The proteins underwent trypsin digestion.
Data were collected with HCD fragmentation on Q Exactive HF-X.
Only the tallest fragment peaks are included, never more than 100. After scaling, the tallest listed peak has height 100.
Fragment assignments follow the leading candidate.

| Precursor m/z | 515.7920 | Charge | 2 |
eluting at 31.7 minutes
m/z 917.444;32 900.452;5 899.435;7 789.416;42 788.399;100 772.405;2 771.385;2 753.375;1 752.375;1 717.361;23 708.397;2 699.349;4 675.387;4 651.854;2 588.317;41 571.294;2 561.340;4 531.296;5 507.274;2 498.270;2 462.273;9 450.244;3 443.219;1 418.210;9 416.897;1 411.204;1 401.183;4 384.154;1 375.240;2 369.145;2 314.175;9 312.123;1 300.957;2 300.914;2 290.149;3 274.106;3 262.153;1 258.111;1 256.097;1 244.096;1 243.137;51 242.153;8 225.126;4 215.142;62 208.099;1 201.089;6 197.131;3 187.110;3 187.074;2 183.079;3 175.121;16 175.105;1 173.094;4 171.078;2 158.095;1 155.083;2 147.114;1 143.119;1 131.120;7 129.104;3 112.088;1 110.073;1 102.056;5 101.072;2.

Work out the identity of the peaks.
- 101.072: Imm-Q
- 112.088: Imm-R-NH3
- 158.095: y1-NH3
- 175.121: y1
- 225.126: b2-NH3
- 242.153: b2
- 262.153: y2
- 375.240: y3
- 450.244: y8-H2O²⁺
- 462.273: y4
- 507.274: p-NH3²⁺
- 561.340: y5
- 675.387: y6
- 772.405: y7-NH3

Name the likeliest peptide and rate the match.
- LQNNVSLSR - 0.99
Further peaks fit a co-eluting peptide: IEAEGLQDR [z=2] - b2 243.137, y2 290.149, b3 314.175, y3 418.210, b4 443.219, y4 531.296, y5 588.317, y6 717.361, y7 788.399, y8 917.444